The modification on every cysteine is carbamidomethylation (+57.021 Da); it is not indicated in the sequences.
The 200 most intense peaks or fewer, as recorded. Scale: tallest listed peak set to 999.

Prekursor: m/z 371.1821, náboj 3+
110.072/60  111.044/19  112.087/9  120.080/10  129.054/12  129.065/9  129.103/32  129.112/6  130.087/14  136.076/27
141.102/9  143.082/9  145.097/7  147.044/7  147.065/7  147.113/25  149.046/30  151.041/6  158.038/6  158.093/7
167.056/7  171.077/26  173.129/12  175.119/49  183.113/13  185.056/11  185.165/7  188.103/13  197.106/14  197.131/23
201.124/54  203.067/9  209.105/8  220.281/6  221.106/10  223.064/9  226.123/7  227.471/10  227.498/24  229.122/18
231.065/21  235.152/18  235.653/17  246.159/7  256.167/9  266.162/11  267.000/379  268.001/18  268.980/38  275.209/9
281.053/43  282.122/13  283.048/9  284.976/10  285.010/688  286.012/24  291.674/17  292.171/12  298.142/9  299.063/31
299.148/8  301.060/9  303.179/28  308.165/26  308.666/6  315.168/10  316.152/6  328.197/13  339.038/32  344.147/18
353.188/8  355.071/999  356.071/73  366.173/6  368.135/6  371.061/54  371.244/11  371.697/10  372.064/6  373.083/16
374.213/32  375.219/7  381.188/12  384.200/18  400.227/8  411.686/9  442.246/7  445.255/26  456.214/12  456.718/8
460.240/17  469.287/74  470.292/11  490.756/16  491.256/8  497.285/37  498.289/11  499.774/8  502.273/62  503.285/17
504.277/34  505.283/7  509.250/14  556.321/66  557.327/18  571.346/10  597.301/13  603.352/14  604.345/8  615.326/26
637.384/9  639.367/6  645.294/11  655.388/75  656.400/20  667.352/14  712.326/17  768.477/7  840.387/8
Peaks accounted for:
175.119: y1 +R
460.240: y4 +GMP
597.301: y5 +H
712.326: y6 +D
456.214: y8++ +AQ
201.124: b2 +VT
400.227: b4 +AQ
840.387: b8
158.093: y1-NH3
183.113: b2-H2O
411.686: b8-H2O++
173.129: a2
110.072: immonium H
112.087: immonium R-NH3
456.718: y8++ M+1
Top hit: VTAQDHGMPR, high, 90%
Mods: none; Elemental formula: C45H74N16O15S; Theoretical neutral mass: 1110.5240 Da; Backbone bonds with an ion: 6 of 9; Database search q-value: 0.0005; Species: Bos taurus; Neutral mass: 1110.524 Da; Residues whose order the peaks leave open: V1-T2, A3-Q4, G7-M8

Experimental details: The origin of the sample is Bos taurus. The sample: strain: Holstein; material: rumen epithelium. Cleaved with trypsin. MS instrument: Q Exactive HF | fragmentation: HCD.